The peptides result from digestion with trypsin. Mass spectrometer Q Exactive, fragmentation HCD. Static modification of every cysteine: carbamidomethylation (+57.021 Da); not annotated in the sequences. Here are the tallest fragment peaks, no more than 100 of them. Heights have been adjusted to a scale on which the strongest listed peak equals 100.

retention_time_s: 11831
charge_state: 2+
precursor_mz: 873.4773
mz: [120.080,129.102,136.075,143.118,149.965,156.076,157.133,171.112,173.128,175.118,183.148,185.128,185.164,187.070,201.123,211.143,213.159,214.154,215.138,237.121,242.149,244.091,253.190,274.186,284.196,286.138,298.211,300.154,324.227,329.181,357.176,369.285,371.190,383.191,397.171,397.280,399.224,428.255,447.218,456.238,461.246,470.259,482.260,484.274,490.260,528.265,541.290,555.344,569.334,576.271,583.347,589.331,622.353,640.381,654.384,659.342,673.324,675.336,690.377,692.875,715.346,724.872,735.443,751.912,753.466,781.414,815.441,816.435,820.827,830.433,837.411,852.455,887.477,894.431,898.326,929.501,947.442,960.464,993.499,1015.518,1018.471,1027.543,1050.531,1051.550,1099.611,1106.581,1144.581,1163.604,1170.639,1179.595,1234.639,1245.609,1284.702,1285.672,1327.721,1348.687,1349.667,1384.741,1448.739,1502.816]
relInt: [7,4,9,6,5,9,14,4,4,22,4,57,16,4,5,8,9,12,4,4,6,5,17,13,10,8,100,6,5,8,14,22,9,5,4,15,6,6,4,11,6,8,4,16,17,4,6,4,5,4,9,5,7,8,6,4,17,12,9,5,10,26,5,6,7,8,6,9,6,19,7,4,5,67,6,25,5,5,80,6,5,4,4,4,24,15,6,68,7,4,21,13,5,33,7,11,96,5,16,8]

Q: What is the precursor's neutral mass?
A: That works out to 1744.940 Da: (m/z − 1.00728) × 2.

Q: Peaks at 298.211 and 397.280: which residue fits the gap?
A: Peak-to-peak difference 99.069; matches valine (V), residue mass 99.068.

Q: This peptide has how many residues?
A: The peptide is 17 residues long.

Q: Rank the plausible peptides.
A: IALVN[+0.9840]AGIVGM[+15.9949]TVSEVR
Match confidence: confident
Lower-ranked matches: none

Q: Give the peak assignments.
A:
- internal GI-CO, 143.118
- a2, 157.133
- internal GI, 171.112
- internal TV-CO, 173.128
- y1, 175.118
- b2, 185.128
- internal LV-CO, 185.164
- internal N[+0.9840]A, 187.070
- internal TV, 201.123
- internal LV, 213.159
- internal AGI, 242.149
- internal N[+0.9840]AG, 244.091
- y2, 274.186
- internal ALV, 284.196
- internal VN[+0.9840]A, 286.138
- b3, 298.211
- internal N[+0.9840]AGI, 357.176
- a4, 369.285
- b4, 397.280
- internal ALVN[+0.9840], 399.224
- y4, 490.260
- a6, 555.344
- b6, 583.347
- y5, 589.331
- b7-H2O, 622.353
- y13++, 675.336
- y6, 690.377
- y14-CH4SO++, 692.875
- y14++, 724.872
- b8-H2O, 735.443
- y15++, 781.414
- y8-CH4SO, 830.433
- y7, 837.411
- y8, 894.431
- y9-CH4SO, 929.501
- y9, 993.499
- y11-CH4SO, 1099.611
- y10, 1106.581
- y11, 1163.604
- y12-CH4SO, 1170.639
- y12, 1234.639
- y13-CH4SO, 1285.672
- y13, 1349.667
- y14-CH4SO, 1384.741
- y14, 1448.739

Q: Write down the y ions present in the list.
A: y1, y2, y4, y5, y6, y7, y8, y9, y10, y11, y12, y13, y14 and y15.

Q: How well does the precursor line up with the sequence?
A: Using the theoretical m/z of 873.4769, one obtains an error of +0.4 ppm.

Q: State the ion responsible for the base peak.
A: The peak at m/z 298.211 comes from b3, that is, the first 3 residues (IAL), charge 1+.